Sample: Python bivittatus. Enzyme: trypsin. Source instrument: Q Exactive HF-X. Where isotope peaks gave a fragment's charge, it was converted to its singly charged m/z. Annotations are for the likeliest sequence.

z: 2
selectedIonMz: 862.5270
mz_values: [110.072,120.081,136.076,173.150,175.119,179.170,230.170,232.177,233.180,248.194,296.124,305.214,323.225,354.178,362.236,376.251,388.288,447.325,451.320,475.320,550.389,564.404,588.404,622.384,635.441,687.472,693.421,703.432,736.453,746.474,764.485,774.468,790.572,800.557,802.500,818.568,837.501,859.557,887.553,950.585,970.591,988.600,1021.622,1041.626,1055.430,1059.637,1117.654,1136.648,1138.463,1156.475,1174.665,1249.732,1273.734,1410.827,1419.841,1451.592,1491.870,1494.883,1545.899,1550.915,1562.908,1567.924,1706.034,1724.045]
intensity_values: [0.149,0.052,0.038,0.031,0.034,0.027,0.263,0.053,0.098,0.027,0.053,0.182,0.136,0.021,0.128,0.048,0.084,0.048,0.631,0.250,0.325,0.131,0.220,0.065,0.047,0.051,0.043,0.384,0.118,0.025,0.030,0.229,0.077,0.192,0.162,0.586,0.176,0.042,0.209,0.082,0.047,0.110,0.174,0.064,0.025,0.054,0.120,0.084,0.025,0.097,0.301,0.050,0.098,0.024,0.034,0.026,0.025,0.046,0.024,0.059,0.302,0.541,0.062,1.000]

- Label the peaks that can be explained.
  y1 = 451.320 | y2 = 550.389 | y4 = 736.453 | y5 = 837.501 | y6 = 950.585 | y7 = 1021.622 | y8 = 1136.648 | y9 = 1249.732 | b1 = 362.236 | b2 = 475.320 | b3 = 588.404 | b4 = 703.432 | b5 = 774.468 | b6 = 887.553 | b7 = 988.600 | b8 = 1059.637 | b9 = 1174.665 | b10 = 1273.734 | b7-H2O = 970.591 | b8-H2O = 1041.626 | a2 = 447.325 | a5 = 746.474 | a6 = 859.557 | precursor = 1724.045 | tag ion = 305.214

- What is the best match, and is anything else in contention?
  (+304.21)-GLLDALTADVK(+304.21) (confident, 99%)

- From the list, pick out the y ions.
  y1, y2, y4, y5, y6, y7, y8 and y9.